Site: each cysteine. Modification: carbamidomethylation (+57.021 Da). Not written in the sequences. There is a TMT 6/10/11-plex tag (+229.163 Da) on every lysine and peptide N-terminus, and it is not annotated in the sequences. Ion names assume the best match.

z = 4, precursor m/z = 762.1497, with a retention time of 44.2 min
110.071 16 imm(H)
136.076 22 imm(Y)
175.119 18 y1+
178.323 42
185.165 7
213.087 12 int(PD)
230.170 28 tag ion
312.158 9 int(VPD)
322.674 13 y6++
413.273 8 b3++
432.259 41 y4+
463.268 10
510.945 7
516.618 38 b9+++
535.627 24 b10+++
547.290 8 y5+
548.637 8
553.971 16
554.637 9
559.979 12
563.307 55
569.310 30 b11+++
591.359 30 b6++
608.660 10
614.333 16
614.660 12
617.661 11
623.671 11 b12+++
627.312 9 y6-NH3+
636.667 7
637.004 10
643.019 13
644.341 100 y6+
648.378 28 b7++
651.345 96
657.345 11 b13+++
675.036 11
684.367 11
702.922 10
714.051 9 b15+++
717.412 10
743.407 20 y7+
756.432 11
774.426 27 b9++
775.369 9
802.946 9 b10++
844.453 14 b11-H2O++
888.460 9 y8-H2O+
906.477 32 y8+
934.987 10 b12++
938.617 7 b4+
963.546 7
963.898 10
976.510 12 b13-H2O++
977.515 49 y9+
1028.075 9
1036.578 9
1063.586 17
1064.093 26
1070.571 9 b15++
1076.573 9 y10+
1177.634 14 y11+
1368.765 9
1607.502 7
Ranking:
1. KTHIQDNHDGTYTVAYVPDVTGR: 99%
PTMs: only the fixed ones | Calculated mass: 3044.5721 Da | Backbone bonds with an ion: 16 of 22 | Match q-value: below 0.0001 | Source protein: Filamin-A (FLNA, P21333) | Protein positions: 1593-1615 | Measured neutral mass: 3044.570 Da | Residues whose order the peaks leave open: K1-H3, Q5-D6, H8-D9, V20-G22

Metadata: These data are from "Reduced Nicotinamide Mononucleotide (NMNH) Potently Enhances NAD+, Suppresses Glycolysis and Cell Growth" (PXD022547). Derived from Homo sapiens. Proteins extracted in 8 M urea, reduced, alkylated, trypsin digested 14 h, TMT sixplex labelled, pooled, desalted, HPLC fractionated; nano-LC-MS/MS on Orbitrap Fusion Lumos in data-dependent acquisition. Digestion protease: trypsin. Fragmentation: HCD; instrument: Orbitrap Fusion Lumos.